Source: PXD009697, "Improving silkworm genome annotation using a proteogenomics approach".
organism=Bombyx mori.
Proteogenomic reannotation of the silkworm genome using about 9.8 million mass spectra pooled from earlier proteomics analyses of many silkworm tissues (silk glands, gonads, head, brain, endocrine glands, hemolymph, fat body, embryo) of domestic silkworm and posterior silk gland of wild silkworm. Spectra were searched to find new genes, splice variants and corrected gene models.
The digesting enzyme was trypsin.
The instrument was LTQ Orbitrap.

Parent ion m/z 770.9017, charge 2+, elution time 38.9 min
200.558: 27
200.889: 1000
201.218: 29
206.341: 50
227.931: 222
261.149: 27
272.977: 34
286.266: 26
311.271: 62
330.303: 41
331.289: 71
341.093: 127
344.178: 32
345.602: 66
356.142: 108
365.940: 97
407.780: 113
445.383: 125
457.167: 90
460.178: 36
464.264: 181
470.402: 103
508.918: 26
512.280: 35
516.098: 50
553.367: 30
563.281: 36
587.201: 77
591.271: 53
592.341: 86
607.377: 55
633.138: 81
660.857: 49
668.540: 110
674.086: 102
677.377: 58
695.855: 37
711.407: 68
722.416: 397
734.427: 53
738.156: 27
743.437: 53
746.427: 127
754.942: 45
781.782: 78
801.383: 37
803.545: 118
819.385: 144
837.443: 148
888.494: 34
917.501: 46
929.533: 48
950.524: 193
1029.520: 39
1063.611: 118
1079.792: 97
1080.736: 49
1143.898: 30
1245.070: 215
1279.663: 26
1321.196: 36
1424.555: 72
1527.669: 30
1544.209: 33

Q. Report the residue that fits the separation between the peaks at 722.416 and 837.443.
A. The match is aspartate (D): gap 115.027, residue mass 115.027.

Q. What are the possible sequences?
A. YGAGEILDPLHIDK
Estimated probability: 0.99

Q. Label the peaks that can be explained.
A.
- y(4), 512.280
- y(6), 722.416
- y(7), 837.443
- y(8), 950.524
- y(9), 1063.611
- y(12)++, 660.857
- b(6), 591.271
- b(8), 819.385
- b(10), 1029.520
- b(12), 1279.663
- b(5)-H2O, 460.178
- a(6), 563.281

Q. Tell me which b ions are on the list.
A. b6, b8, b10 and b12.

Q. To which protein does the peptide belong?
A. UDP-glucuronosyltransferase (UGT2, B5AU20), residues 396 to 409 (shared; other genes: 1).

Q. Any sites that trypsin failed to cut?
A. None were missed.